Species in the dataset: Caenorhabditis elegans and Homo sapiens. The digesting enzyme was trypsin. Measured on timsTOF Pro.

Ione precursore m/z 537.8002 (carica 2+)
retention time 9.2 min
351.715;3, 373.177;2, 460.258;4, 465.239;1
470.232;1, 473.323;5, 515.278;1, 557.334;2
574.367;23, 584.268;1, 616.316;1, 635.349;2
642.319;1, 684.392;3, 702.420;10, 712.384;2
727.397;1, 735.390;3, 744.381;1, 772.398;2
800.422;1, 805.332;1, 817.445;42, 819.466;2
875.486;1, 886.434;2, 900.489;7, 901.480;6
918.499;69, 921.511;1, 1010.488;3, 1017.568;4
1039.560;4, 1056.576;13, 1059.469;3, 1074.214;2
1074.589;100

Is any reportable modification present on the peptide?
Yes. Modification(s): deamidation on N4.

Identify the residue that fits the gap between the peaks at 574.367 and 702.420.
With a residue mass of 128.059, glutamine (Q) matches the gap of 128.053.

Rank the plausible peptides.
GVTN[+0.9840]QTGLKR, 98%

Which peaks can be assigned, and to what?
* 473.323 = y4
* 574.367 = y5
* 702.420 = y6
* 351.715 = y6++
* 817.445 = y7
* 918.499 = y8
* 1017.568 = y9
* 373.177 = b4
* 772.398 = b8
* 900.489 = b9
* 557.334 = y5-NH3
* 800.422 = y7-NH3
* 901.480 = y8-NH3
* 584.268 = b6-H2O
* 1074.589 = parent

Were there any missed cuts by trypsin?
After K9; 1 in total.

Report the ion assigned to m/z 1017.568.
m/z 1017.568 corresponds to y9, i.e. the last 9 residues (VTNQTGLKR), charge 1+.

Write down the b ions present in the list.
b4, b8 and b9.